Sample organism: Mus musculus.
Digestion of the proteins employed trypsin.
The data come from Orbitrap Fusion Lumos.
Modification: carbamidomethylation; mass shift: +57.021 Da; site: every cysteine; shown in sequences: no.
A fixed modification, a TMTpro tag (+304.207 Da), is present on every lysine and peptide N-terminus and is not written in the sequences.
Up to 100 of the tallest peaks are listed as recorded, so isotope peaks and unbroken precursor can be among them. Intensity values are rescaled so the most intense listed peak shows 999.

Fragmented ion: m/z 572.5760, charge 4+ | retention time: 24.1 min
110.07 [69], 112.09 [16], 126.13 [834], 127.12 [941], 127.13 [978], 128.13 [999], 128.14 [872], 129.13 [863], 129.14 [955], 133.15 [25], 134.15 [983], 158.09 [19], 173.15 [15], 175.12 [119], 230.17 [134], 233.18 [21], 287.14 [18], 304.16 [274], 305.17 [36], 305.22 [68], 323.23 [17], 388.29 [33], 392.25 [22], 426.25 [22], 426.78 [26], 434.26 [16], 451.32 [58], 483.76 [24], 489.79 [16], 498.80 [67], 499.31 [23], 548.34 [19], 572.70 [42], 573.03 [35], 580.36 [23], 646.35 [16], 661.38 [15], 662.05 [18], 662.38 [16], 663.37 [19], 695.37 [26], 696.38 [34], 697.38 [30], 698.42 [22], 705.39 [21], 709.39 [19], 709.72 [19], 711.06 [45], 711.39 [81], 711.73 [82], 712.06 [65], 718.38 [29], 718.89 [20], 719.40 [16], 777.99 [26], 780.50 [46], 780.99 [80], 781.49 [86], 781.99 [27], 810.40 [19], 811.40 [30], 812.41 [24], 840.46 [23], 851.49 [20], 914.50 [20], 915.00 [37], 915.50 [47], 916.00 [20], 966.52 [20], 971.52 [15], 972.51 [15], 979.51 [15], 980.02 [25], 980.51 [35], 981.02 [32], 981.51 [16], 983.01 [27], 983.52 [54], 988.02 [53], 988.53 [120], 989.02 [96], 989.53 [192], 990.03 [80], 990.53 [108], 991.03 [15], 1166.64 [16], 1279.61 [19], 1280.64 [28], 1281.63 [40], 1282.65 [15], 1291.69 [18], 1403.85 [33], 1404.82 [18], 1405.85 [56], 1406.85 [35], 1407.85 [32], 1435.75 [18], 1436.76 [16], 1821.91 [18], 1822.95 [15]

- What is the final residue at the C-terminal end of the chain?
  Residue: arginine (R).

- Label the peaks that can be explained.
  y1 = 175.12; y2 = 304.16; y4 = 851.49; y4^2 = 426.25; y5 = 966.52; y5^2 = 483.76; y8 = 1291.69; y8^2 = 646.35; y10 = 1435.75; y10^2 = 718.38; b2^2 = 426.78; b4^2 = 498.80; b7^2 = 661.38; b8^2 = 718.89; b10^3 = 662.05; y1-NH3 = 158.09; y2-NH3 = 287.14; b4-H2O^2 = 489.79; int. DDK = 663.37; int. PLDDKD = 988.53; R-NH3 immonium = 112.09; tag ion = 305.22; reporter ion = 126.13; reporter ion = 127.12; reporter ion = 127.13; reporter ion = 128.13; reporter ion = 128.14; reporter ion = 129.13; reporter ion = 129.14; reporter ion = 133.15; reporter ion = 134.15; y2 M+1 = 305.17; b4^2 M+1 = 499.31; b10^3 M+1 = 662.38; y10 M+1 = 1436.76

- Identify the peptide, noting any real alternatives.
  KDGSPLDDKDER
Reliability: 0.99

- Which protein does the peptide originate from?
  Roundabout homolog 1 (Robo1, O89026), residues 167 to 178.

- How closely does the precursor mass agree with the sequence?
  That is an error of +4.9 ppm, since the calculated m/z is 572.5732.

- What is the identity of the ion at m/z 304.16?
  The ion y2 accounts for m/z 304.16: the last 2 residues (ER), charge 1+.

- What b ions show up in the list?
  b2, b4, b7, b8 and b10.